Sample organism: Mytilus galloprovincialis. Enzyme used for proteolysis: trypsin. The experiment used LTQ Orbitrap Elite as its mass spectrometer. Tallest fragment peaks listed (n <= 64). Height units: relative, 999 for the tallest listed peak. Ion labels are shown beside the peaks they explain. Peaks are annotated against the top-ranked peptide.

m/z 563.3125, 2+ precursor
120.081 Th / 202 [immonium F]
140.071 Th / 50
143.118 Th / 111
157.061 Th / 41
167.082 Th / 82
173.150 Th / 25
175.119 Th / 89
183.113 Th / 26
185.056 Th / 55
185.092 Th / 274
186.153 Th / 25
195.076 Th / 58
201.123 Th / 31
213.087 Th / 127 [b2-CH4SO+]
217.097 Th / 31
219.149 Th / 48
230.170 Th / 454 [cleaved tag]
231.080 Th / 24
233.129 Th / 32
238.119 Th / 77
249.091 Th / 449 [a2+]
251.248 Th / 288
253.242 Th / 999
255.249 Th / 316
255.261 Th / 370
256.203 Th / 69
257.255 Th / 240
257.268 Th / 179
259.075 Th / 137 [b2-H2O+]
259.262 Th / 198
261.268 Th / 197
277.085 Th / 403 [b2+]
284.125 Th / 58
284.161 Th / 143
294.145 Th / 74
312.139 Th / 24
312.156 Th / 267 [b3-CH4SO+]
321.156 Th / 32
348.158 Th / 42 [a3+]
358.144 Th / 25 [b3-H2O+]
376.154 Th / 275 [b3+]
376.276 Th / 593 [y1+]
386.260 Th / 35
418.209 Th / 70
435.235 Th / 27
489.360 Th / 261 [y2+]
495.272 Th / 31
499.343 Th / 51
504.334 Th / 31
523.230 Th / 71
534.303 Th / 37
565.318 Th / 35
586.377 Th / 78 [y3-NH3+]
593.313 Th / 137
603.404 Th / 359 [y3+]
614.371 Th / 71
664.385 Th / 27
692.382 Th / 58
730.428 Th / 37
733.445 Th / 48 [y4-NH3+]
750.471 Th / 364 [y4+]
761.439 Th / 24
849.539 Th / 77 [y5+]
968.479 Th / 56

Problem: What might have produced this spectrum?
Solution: M(+15.99)EVFNIK(+229.16) (secure)